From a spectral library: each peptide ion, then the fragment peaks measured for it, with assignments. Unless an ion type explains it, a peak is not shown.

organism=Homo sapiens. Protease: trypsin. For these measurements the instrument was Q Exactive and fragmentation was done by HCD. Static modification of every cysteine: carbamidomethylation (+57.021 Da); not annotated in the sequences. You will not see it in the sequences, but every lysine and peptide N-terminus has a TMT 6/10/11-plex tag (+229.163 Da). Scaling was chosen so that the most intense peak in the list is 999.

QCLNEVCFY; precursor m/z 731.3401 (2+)
120.081 : 921 (F immonium)
133.043 : 230 (C(cam) immonium)
136.076 : 274 (Y immonium)
182.082 : 99 (y1)
230.170 : 675 (intact tag)
329.150 : 103 (y2)
358.229 : 184 (b1)
518.261 : 449 (b2)
631.345 : 245 (b3)
745.389 : 422 (b4)
846.438 : 248 (a5)
857.404 : 115 (b5-NH3)
874.432 : 999 (b5)
945.502 : 101 (a6)
973.498 : 214 (b6)
Posterior probability: 99%

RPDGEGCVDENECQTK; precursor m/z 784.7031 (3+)
133.043 : 104 (C(cam) immonium)
230.170 : 234 (intact tag)
299.680 : 524 (b3^2)
376.276 : 369 (y1)
477.324 : 569 (y2)
501.237 : 212 (b7^2)
598.352 : 356 (b3)
605.383 : 259 (y3)
608.286 : 999 (b9^2)
672.807 : 244 (b10^2)
729.827 : 315 (b11^2)
765.414 : 477 (y4)
779.033 : 208 (precursor-NH3^3)
876.446 : 177 (y5-H2O)
Posterior probability: 99%

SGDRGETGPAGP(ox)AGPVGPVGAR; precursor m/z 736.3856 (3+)
155.081 : 327 (int GP)
157.097 : 192 (int VG)
158.092 : 263 (y1-NH3)
171.076 : 236 (int GP(ox))
175.119 : 860 (y1)
230.170 : 404 (intact tag)
242.114 : 366 (int AGP(ox))
254.150 : 228 (int GPV)
286.151 : 395 (y3-NH3)
323.180 : 233 (b4^2)
376.724 : 217 (y8^2)
416.212 : 297 (b6^2)
489.251 : 585 (b3)
495.249 : 347 (b8^2)
499.300 : 427 (y5)
539.293 : 284 (y6-NH3)
543.774 : 299 (b9^2)
556.321 : 999 (y6)
579.293 : 424 (b10^2)
607.802 : 538 (b11^2)
608.305 : 680 (b11^2 isotope)
655.389 : 262 (y7)
664.328 : 213 (b12^2)
664.829 : 316 (b12^2 isotope)
699.846 : 442 (b13^2)
728.356 : 846 (b14^2)
730.716 : 562 (precursor-NH3^3)
752.443 : 644 (y8)
809.464 : 991 (y9)
814.391 : 218 (b6-NH3)
826.417 : 207 (b16^2)
854.926 : 194 (b17^2)
880.501 : 368 (y10)
972.462 : 379 (b8-NH3)
989.490 : 269 (b8)
993.549 : 796 (y11)
1050.571 : 627 (y12)
1121.605 : 319 (y13)
Posterior probability: 90%

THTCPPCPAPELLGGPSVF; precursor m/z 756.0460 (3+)
120.081 : 111 (F immonium)
133.043 : 101 (C(cam) immonium)
166.086 : 116 (y1)
224.103 : 280 (int GPS-H2O)
230.170 : 218 (intact tag)
242.114 : 60 (int GPS)
265.155 : 64 (y2)
266.150 : 79 (int PAP)
340.187 : 415 (int PEL)
355.144 : 179 (int CPP)
365.182 : 185 (b4^2)
395.193 : 195 (int PAPE)
413.708 : 137 (b5^2)
449.240 : 60 (y4)
468.278 : 135 (b2)
508.278 : 61 (int PAPEL)
523.234 : 325 (int PPCPA)
542.251 : 542 (b7^2)
569.326 : 168 (b3)
626.296 : 540 (b9^2)
701.363 : 167 (a4)
711.348 : 89 (b4-H2O)
729.357 : 999 (b4)
739.343 : 361 (b11^2)
739.845 : 448 (b11^2 isotope)
826.410 : 59 (b5)
992.484 : 167 (b17-H2O^2)
1055.497 : 111 (a7)
1083.493 : 302 (b7)
1223.588 : 113 (a9)
1251.584 : 265 (b9)
1252.587 : 298 (b9 isotope)
Posterior probability: 99%

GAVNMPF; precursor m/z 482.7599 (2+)
104.053 : 85 (M immonium)
120.081 : 40 (F immonium)
166.086 : 16 (y1)
230.171 : 57 (intact tag)
263.139 : 506 (y2)
287.192 : 42 (b1)
330.234 : 63 (a2)
358.229 : 208 (b2)
429.303 : 82 (a3)
457.298 : 321 (b3)
543.346 : 145 (a4)
571.341 : 999 (b4)
674.387 : 106 (a5)
702.382 : 80 (b5)
Posterior probability: 98%